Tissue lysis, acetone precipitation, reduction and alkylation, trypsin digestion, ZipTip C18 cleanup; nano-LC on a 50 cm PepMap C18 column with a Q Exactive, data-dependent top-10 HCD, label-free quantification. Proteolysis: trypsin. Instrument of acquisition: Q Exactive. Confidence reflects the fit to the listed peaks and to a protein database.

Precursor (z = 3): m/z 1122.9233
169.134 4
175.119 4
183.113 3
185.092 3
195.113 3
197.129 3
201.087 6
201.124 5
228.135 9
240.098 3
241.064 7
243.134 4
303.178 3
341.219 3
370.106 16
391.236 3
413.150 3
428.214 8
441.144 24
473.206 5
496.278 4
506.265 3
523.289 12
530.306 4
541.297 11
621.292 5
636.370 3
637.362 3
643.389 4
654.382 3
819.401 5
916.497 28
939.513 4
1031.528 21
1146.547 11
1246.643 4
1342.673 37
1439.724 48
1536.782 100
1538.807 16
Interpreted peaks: 169.134: internal-PV-CO | 175.119: y1 | 183.113: internal-IS-H2O | 195.113: internal-PP | 197.129: internal-PV | 201.087: b2 | 201.124: internal-IS | 228.135: internal-LN | 303.178: y2 | 341.219: internal-LNI | 391.236: internal-PPPV | 428.214: b4 | 506.265: internal-PPPVD | 523.289: b5-H2O | 530.306: y4 | 541.297: b5 | 621.292: internal-PPPVDD | 636.370: b6-H2O | 637.362: b6-NH3 | 643.389: y5 | 654.382: b6 | 916.497: y7 | 939.513: b9 | 1031.528: y8 | 1146.547: y9 | 1342.673: y11 | 1439.724: y12 | 1536.782: y13
First choice: EALNIIGDISTTTISTSLPPPVDDSWLQVQR
Confidence in the match: 0.99
Molecular formula: C148H240N38O51
Calculated mass: 3365.7355 Da
Share of listed intensity explained: 79%
Bond coverage: 15 of 30
Precursor neutral mass: 3365.748 Da
Residues whose order the peaks leave open: E1-A2, L3-N4, G7-I9, S10-L18, P21-V22, S25-W26, Q28-V29